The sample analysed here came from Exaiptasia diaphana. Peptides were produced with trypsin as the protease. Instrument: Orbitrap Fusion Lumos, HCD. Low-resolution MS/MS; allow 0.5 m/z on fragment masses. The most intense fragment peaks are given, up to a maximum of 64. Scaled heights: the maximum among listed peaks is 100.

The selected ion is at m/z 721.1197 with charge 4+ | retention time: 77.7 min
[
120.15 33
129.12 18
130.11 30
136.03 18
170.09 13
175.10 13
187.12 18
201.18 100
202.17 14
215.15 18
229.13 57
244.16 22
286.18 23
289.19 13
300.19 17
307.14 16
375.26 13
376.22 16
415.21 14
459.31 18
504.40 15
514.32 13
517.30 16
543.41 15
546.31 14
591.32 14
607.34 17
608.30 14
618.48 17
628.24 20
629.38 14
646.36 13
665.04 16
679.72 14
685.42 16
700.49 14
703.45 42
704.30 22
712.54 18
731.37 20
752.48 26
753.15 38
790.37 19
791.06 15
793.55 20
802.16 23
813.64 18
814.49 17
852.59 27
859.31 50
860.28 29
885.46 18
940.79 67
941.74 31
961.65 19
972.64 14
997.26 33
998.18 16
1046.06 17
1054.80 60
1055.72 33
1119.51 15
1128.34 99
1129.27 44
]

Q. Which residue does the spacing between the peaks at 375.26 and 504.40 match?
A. They sit 129.14 apart, and that matches glutamate (E) (residue mass 129.04).

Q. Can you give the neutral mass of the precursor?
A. M = (m/z − 1.00728) × 4 = 2880.450 Da.

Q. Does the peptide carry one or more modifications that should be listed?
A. Modifications to report: none.

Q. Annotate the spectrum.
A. immonium F 120.15, immonium Y 136.03, y1 175.10, a2 201.18, b2 229.13, y2-H2O 244.16, a3 300.19, y3 375.26, a4 415.21, y4 504.40, b5 514.32, y5 618.48, y18^3 703.45, y6 731.37, y19^3 752.48, y20^3 790.37, y7 or y15^2 859.31, y16^2 940.79, y8 972.64, y17^2 997.26, y18^2 1054.80, y19^2 1128.34

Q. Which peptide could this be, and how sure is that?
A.
1. DLVDAIFDLYDSNKDGKIQLNELSR | 99%

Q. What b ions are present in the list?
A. b2 and b5.

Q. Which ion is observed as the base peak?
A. The annotation at m/z 201.18 is a2, which stands for the first 2 residues (DL), charge 1+, minus CO.